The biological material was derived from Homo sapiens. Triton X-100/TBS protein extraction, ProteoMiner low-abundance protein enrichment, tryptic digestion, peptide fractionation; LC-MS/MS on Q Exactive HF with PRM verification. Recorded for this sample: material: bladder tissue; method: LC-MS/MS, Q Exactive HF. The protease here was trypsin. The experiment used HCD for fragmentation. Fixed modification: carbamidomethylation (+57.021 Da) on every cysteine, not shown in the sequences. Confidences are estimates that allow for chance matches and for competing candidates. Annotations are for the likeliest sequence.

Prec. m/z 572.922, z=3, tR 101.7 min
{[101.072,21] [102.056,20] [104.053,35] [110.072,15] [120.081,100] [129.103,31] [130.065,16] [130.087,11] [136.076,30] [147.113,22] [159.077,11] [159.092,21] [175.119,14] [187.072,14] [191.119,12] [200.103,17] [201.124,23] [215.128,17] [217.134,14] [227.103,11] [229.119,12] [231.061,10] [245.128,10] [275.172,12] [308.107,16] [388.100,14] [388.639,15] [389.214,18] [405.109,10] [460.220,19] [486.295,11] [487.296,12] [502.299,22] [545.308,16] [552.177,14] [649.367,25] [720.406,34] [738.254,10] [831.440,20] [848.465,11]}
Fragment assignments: y1 +K at 147.113, y3 +GA at 275.172, y4 +N at 389.214, y5 +L at 502.299, y6 +F at 649.367, y7 +A at 720.406, y8 +Q at 848.465, b2 +FC at 308.107, b4 +ED at 552.177, b5 +W at 738.254, y1-H2O at 129.103, y1-NH3 at 130.087, y2-NH3 at 201.124, y8-NH3 at 831.440, int. QA at 200.103, int. CED at 405.109, immonium Q at 101.072, immonium E at 102.056, immonium M at 104.053, immonium F at 120.081, immonium W at 159.092
Hits:
1. FCEDWMQAFLNGAK (confidence 99%)
Modified residues: only the fixed ones | Elemental formula: C77H109N19O22S2 | Monoisotopic mass: 1715.7436 Da | Share of listed intensity explained: 64% | From protein: Protein Njmu-R1 (C17orf75, Q9HAS0) | Residues: 295-308 | Protein's organism: Homo sapiens | Measured neutral mass: 1715.744 Da